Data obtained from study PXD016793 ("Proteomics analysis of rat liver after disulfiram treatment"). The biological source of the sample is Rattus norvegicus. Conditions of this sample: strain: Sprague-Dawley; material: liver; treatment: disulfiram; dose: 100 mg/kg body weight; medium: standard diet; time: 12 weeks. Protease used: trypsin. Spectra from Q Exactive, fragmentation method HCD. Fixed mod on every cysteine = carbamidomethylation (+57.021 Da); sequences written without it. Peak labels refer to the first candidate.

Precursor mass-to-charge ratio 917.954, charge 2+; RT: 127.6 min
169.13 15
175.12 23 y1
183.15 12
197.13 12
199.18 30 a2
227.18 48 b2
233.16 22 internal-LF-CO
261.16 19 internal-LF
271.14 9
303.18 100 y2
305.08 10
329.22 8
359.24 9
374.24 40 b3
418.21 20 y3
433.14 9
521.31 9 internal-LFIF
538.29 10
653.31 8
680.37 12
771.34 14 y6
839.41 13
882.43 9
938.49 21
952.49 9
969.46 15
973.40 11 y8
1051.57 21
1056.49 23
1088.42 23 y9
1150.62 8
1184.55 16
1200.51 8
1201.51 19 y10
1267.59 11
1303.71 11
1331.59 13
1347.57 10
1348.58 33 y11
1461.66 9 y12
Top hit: ILFIFIDSDHTDN(deam)QR
Reliability: 0.98
PTMs: deamidation on N13; Chemical formula: C82H123N21O27; Calculated monoisotopic mass: 1833.8897 Da; Intensity explained: 58%; Bonds covered: 10 of 14; Protein: Protein disulfide-isomerase (P4hb, P04785); Protein positions: 288-302; Organism: Rattus norvegicus; Precursor neutral mass: 1833.893 Da